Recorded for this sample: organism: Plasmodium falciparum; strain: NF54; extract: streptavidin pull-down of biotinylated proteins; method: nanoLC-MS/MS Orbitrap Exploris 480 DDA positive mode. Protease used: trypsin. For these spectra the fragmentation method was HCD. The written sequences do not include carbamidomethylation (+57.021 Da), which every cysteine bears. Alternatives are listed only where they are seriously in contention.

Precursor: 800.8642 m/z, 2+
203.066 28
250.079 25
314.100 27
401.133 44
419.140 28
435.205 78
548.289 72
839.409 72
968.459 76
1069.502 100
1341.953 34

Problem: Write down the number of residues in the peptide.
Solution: 13 residues long.

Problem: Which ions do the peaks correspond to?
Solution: 435.21 y3, 548.29 y4, 839.41 y6, 968.46 y7, 1069.50 y8, 419.14 b4, 314.10 b3-H2O, 401.13 b4-H2O, 203.07 internal-SD

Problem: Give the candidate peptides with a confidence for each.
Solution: ESDSLTEYQLCQK (99%)

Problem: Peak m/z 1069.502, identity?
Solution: mz=1069.502; ion=y8; description=the last 8 residues (TEYQLCQK), charge 1+

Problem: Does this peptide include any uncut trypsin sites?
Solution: No, none.

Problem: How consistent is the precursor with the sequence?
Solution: The calculated m/z is 800.8616, so the error is +3.2 ppm.